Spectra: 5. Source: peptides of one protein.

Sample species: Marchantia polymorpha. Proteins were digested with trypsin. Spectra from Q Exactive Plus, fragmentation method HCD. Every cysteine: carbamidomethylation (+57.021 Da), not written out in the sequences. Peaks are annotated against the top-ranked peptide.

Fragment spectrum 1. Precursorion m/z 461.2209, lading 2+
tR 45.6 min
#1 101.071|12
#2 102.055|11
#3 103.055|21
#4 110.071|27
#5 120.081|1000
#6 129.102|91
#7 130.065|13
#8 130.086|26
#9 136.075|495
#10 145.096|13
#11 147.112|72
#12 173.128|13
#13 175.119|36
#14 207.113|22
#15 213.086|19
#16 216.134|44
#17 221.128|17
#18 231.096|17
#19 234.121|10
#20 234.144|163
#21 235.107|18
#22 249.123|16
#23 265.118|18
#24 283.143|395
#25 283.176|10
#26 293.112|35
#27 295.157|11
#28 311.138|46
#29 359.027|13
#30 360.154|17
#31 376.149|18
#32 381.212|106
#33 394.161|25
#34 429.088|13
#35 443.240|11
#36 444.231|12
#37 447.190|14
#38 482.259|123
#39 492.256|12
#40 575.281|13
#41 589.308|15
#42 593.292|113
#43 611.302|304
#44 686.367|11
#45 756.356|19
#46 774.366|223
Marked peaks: 102.06 -> immonium E, 120.08 -> immonium F, 129.10 -> y1-H2O, 130.09 -> y1-NH3, 136.08 -> immonium Y, 147.11 -> y1, 207.11 -> FS-CO internal, 213.09 -> ET-H2O internal, 216.13 -> y2-H2O, 221.13 -> TF-CO internal, 231.10 -> ET internal, 234.14 -> y2, 235.11 -> FS internal, 249.12 -> TF internal, 265.12 -> YE-CO internal, 283.14 -> a2, 293.11 -> YE internal, 311.14 -> b2, 376.15 -> YET-H2O internal, 381.21 -> y3, 394.16 -> YET internal, 482.26 -> y4, 593.29 -> y5-H2O, 611.30 -> y5, 756.36 -> y6-H2O, 774.37 -> y6
Top candidate: FYETFSK
Posterior probability: 0.99
Other possibilities: none close

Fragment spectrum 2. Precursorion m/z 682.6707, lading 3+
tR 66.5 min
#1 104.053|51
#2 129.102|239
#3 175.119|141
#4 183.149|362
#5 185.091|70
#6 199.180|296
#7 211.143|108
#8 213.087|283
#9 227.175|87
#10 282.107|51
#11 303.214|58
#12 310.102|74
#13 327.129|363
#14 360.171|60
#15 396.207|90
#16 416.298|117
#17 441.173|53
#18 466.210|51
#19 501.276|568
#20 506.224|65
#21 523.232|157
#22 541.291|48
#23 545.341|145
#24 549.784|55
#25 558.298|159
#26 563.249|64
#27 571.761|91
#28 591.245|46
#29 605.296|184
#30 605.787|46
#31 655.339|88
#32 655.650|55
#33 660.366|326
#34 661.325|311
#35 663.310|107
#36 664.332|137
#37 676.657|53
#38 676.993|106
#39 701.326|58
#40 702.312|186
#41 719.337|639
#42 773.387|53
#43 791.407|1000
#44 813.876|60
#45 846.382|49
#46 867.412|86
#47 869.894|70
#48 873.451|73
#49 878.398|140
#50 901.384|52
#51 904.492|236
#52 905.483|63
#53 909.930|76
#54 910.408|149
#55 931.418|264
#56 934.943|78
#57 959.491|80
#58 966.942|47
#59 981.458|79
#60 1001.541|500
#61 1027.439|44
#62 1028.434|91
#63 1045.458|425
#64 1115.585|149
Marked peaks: 104.05 -> immonium M, 129.10 -> y1-H2O, 183.15 -> PI-CO internal, 185.09 -> PD-CO internal, 211.14 -> PI internal, 213.09 -> PD internal, 303.21 -> y2, 327.13 -> NPD internal, 360.17 -> b6++, 396.21 -> y6++, 416.30 -> y3, 441.17 -> NPDN internal, 466.21 -> b8++, 501.28 -> y8++, 506.22 -> b4, 523.23 -> b9++, 545.34 -> y4, 549.78 -> y9-NH3++, 558.30 -> y9++, 563.25 -> b10-NH3++, 571.76 -> b10++, 605.30 -> b5, 655.34 -> y11-H2O++, 660.37 -> y5, 664.33 -> y11++, 676.66 -> prec-H2O+++, 676.99 -> prec-NH3+++, 701.33 -> b6-H2O, 702.31 -> b6-NH3, 719.34 -> b6, 773.39 -> y6-H2O, 791.41 -> y6, 904.49 -> y7, 931.42 -> b8, 981.46 -> b9-CH4SO, 1001.54 -> y8, 1027.44 -> b9-H2O, 1028.43 -> b9-NH3, 1045.46 -> b9, 1115.59 -> y9
Top candidate: KTM[Oxidation]EVNPDNPIMDELRK
Posterior probability: 0.99
Other possibilities: none close

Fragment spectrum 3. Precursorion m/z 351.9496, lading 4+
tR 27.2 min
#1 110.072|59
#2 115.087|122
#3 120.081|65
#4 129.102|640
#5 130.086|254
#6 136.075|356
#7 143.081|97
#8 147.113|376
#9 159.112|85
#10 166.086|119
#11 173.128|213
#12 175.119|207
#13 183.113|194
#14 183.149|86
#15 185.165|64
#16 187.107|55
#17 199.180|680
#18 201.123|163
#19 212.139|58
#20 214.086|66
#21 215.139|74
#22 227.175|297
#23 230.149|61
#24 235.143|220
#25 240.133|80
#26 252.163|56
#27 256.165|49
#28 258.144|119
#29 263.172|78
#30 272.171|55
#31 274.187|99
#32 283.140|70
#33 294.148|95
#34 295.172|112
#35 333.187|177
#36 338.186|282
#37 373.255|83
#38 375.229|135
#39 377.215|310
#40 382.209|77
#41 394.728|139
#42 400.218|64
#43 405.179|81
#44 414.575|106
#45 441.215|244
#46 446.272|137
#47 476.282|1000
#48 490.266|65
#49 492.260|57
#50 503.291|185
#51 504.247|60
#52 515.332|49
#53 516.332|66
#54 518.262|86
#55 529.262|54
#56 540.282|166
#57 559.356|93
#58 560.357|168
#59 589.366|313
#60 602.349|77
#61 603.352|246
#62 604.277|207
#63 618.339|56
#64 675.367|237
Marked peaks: 129.10 -> y1-H2O, 130.09 -> y1-NH3, 147.11 -> y1, 183.11 -> b2-CH4SO, 252.16 -> y4++, 258.14 -> y2-H2O, 338.19 -> y6++, 377.22 -> b10+++, 394.73 -> y7++, 504.25 -> b4, 618.34 -> y5, 675.37 -> y6
Top candidate: VM[Oxidation]KEILGDKVEK
Posterior probability: 0.99
Other possibilities: none close

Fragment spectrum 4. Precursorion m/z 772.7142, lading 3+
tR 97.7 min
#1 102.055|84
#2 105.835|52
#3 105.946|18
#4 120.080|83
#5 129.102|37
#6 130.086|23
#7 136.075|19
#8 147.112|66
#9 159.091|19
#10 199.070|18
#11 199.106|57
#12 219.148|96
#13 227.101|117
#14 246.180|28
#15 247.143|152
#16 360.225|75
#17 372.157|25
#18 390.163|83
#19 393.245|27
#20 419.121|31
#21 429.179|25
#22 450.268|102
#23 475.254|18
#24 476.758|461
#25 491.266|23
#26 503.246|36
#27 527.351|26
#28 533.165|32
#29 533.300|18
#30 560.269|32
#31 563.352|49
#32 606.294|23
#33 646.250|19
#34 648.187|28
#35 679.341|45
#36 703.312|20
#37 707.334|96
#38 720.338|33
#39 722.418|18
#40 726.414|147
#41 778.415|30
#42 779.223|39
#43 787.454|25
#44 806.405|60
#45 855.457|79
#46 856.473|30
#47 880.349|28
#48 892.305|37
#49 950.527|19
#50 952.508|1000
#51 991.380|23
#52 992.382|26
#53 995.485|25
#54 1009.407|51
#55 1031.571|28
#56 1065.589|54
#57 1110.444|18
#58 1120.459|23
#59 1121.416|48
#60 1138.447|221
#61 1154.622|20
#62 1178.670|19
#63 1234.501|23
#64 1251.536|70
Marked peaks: 102.06 -> immonium E, 120.08 -> immonium F, 129.10 -> y1-H2O, 130.09 -> y1-NH3, 136.08 -> immonium Y, 147.11 -> y1, 199.11 -> PE-CO internal, 219.15 -> a2, 227.10 -> PE internal, 246.18 -> y2, 247.14 -> b2, 360.23 -> b3, 390.16 -> PEY internal, 393.25 -> y3, 419.12 -> CEE internal, 450.27 -> y4, 476.76 -> y8++, 491.27 -> b4, 503.25 -> IPEY internal, 533.17 -> NCEE internal, 533.30 -> y9++, 560.27 -> PEYLG internal, 563.35 -> y5, 606.29 -> b5, 703.31 -> b6-NH3, 720.34 -> b6, 726.41 -> y6, 855.46 -> y7, 952.51 -> y8, 992.38 -> b8-NH3, 1009.41 -> b8, 1065.59 -> y9, 1121.42 -> b9-NH3, 1138.45 -> b9, 1178.67 -> y10, 1234.50 -> b10-NH3, 1251.54 -> b10
Top candidate: VFIMDNCEELIPEYLGFVK
Posterior probability: 0.99
Other possibilities: none close
Likely co-fragmented peptide: ELM[Oxidation]GFLDFPFLAK/2 at m/z 772.40, with 707.33 -> b6, 722.42 -> y6, 950.53 -> y8, 1154.62 -> y10

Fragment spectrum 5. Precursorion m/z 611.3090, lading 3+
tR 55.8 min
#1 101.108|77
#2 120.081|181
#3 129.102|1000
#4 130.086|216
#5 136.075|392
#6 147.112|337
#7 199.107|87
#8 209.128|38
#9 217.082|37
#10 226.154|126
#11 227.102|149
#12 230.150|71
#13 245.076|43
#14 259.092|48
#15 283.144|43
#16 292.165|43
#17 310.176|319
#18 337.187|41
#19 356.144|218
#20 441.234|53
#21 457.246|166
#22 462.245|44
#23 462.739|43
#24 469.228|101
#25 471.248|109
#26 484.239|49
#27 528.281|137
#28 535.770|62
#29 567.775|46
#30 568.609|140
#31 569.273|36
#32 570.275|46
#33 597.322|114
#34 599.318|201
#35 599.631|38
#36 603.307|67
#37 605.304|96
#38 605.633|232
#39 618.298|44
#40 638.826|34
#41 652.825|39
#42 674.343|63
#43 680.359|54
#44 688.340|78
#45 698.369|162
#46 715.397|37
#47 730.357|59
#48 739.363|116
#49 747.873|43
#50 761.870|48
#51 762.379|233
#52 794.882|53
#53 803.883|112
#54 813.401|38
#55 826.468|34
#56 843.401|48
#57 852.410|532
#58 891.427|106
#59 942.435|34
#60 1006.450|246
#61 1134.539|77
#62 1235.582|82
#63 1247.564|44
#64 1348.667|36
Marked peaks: 101.11 -> a1, 120.08 -> immonium F, 129.10 -> y1-H2O, 130.09 -> y1-NH3, 136.08 -> immonium Y, 147.11 -> y1, 199.11 -> PE-CO internal, 209.13 -> b2-NH3, 217.08 -> DE-CO internal, 226.15 -> b2, 227.10 -> PE internal, 230.15 -> TK internal, 245.08 -> DE internal, 259.09 -> EE internal, 292.17 -> y2-H2O, 310.18 -> y2, 337.19 -> b3-H2O, 356.14 -> PEE internal, 457.25 -> y3, 462.25 -> b8-H2O++, 462.74 -> b8-NH3++, 469.23 -> PEEI internal, 471.25 -> b8++, 484.24 -> b4, 528.28 -> y4, 535.77 -> b9++, 567.78 -> y9++, 568.61 -> y14+++, 570.28 -> PEEIT internal, 597.32 -> b5, 599.32 -> y5, 605.30 -> prec-H2O+++, 605.63 -> prec-NH3+++, 618.30 -> y10++, 652.83 -> b11++, 680.36 -> b6-H2O, 688.34 -> b12++, 698.37 -> b6, 730.36 -> y12-H2O++, 739.36 -> y12++, 761.87 -> b13++, 762.38 -> y6, 794.88 -> y13-H2O++, 803.88 -> y13++, 826.47 -> b7, 843.40 -> b14++, 852.41 -> y14++, 891.43 -> y7, 1006.45 -> y8, 1134.54 -> y9, 1235.58 -> y10, 1348.67 -> y11
Top candidate: KPEEITKDEYAAFYK
Posterior probability: 0.99
Other possibilities: none close

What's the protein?
Histidine kinase/HSP90-like ATPase domain-containing protein (AXG93_4689s1050, A0A176WK91).

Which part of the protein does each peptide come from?
KPEEITKDEYAAFYK (275-289), VFIMDNCEELIPEYLGFVK (343-361), FYETFSK (412-418), VMKEILGDKVEK (549-560), KTMEVNPDNPIMDELRK (607-623).

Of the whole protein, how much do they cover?
Of the 703 residues in the protein, the peptides cover 70, or 10%.